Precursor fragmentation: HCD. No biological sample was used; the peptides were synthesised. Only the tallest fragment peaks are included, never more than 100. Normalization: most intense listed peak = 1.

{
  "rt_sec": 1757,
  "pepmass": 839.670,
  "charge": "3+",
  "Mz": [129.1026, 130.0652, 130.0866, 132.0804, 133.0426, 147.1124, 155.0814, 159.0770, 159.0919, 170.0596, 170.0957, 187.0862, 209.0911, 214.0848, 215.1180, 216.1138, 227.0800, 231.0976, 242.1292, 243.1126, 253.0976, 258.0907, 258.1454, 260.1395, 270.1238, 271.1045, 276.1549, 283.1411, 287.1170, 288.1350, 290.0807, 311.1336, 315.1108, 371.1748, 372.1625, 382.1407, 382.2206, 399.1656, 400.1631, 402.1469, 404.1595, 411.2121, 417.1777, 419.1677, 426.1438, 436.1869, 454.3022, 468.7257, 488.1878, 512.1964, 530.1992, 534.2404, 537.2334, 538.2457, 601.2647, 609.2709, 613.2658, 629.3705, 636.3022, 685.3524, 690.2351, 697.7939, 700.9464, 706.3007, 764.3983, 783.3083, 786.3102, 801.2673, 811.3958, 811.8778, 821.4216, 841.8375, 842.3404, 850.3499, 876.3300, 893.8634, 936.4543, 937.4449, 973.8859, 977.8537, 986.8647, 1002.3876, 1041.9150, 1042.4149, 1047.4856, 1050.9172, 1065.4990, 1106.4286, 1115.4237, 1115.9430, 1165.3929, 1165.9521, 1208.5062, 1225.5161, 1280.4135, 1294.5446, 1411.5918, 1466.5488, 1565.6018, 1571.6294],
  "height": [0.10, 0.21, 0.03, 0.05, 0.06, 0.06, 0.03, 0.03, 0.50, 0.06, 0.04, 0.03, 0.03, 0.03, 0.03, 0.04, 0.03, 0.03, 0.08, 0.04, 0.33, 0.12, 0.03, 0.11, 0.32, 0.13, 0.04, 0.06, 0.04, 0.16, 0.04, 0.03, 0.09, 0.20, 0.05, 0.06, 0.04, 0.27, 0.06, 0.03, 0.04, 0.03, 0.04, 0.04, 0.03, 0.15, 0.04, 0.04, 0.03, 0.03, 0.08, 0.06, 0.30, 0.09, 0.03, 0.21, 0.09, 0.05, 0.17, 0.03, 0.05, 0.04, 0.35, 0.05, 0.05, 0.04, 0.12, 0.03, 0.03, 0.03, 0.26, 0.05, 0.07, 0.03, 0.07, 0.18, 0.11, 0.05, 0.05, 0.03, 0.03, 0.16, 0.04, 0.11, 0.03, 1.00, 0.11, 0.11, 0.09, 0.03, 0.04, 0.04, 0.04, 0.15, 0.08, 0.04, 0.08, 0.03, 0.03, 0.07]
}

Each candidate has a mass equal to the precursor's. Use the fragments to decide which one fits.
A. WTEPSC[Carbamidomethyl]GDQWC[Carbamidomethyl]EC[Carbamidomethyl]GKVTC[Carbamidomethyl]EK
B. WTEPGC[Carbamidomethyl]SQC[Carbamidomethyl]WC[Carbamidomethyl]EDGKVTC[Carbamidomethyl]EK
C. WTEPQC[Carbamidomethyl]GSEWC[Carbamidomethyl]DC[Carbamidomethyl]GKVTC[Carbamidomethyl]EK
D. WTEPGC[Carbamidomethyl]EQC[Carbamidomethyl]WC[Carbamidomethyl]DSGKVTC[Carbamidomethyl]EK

The answer is B.

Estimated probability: 99%
Identified fragments:
y1-18 129.1026
y1-17 130.0866
imm C(cam) 133.0426
y1 147.1124
internal-PG 155.0814
imm W 159.0919
internal-TE 231.0976
y2-18 258.1454
a2 260.1395
b2-18 270.1238
y2 276.1549
b2 288.1350
internal-C[Carbamidomethyl]E 290.0807
internal-PGC[Carbamidomethyl] 315.1108
b3-18 399.1656
internal-PGC[Carbamidomethyl]S 402.1469
y7^2 411.2121
b3 417.1777
y3 436.1869
y8^2 468.7257
internal-PGC[Carbamidomethyl]SQ 530.1992
y4 537.2334
y10^2 613.2658
y5 636.3022
internal-PGC[Carbamidomethyl]SQC[Carbamidomethyl] 690.2351
y11-17^2 697.7939
y17^3 700.9464
y11^2 706.3007
y6 764.3983
y12^2 786.3102
y7 821.4216
y13-17^2 841.8375
y13-17^2+i 842.3404
y13^2 850.3499
y14^2 893.8634
y8 936.4543
y15^2 973.8859
y16^2 1002.3876
y17-18^2 1041.9150
y17-17^2 1042.4149
y9-18 1047.4856
y17^2 1050.9172
y9 1065.4990
y18-18^2 1106.4286
y18^2 1115.4237
y19^2 1165.9521
y10-17 1208.5062
y10 1225.5161
y11 1411.5918
y12 1571.6294